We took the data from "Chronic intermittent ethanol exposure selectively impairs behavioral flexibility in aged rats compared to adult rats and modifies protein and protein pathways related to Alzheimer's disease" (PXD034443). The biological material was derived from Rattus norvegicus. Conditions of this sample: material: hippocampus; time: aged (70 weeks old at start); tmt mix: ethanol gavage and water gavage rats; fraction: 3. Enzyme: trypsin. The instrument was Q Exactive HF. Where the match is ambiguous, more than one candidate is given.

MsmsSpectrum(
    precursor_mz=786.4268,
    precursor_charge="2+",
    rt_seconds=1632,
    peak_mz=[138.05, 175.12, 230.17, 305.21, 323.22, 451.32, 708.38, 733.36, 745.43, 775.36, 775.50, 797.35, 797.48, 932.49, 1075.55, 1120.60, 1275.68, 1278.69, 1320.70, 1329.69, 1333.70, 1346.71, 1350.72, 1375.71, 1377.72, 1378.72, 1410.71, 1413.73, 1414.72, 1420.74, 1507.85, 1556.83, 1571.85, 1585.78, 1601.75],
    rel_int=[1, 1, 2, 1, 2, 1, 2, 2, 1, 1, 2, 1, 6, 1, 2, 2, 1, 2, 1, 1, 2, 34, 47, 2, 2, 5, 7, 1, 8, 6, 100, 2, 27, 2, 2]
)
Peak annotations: 451.32 is y1 +K[+304.2071]; 775.50 is y5; 1120.60 is y8 +GHE[+21.9819]; 797.35 is b4; 733.36 is b4-CH4SO; 1571.85 is precursor; 305.21 is cleaved tag
Match: [+304.2071]-M[+15.9949]GHEPGVAK[+304.2071] and a sodium ion in place of a proton (+21.982 Da), position not fixed by the fragments
Conf.: about even, 40%
Other possibilities: none in contention
Neutral mass: 1570.839 Da